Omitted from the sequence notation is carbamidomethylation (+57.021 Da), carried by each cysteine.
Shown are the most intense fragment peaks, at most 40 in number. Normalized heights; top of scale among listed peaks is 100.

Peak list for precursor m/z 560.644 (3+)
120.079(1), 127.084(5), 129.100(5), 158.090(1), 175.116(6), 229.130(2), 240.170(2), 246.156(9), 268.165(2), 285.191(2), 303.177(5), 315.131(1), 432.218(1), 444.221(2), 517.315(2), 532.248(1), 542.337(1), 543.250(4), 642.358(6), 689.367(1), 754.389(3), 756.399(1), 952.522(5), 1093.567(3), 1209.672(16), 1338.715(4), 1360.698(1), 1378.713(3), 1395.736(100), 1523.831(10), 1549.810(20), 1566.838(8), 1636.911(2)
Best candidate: LK(+43.01)GETRPVNPLEQR, 0.80 or (+43.01)-LKGETRPVNPLEQR, 0.10
Explained peaks (best match): 158.09 y1-NH3 | 175.12 y1 | 229.13 K(+43.01)G internal | 268.17 b2-NH3 | 285.19 b2 | 303.18 y2 | 432.22 y3 | 444.22 GETR internal | 642.36 y5 | 756.40 y6 | 952.52 y8 | 1209.67 y10 | 1338.72 y11 | 1378.71 y12-NH3 | 1395.74 y12 | 1549.81 y13-NH3 | 1566.84 y13

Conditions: Sample: Enterobacter cloacae. Sample details: strain: ATCC 23355; material: cell lysate; extract: streptavidin enrichment of click-labelled proteins. The proteins had been digested by trypsin. Instrument of acquisition: Q Exactive Plus. Fragment peaks have been charge-reduced to 1+ wherever their charge could be determined.